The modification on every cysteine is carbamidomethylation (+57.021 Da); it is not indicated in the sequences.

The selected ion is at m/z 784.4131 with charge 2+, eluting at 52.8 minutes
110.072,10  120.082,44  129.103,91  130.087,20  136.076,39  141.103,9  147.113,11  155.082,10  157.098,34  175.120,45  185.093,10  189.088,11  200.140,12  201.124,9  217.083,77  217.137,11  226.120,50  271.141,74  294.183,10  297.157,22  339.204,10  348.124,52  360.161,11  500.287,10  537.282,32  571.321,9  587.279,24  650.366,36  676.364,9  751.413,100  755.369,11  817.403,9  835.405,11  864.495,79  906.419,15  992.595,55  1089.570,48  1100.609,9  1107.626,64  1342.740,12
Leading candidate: SEMIDKLTLTFNR
Probability: 0.99
Alternatives: -
Modified residues: none | Monoisotopic mass: 1566.8076 Da | Mass error: +2.6 ppm | Protein: ATP synthase F(1) complex subunit gamma, mitochondrial (ATP5F1C, P36542) | Protein positions: 265-277 | Precursor neutral mass: 1566.812 Da | Residues the ladder does not order: S1-E2, T10-N12
Interpreted peaks:
  120.082 Imm-F
  175.120 y1
  189.088 a2
  217.083 b2
  348.124 b3
  360.161 internal MID
  537.282 y4
  650.366 y5
  751.413 y6
  864.495 y7
  992.595 y8
  1107.626 y9

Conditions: Source species: Homo sapiens. These are HCD spectra.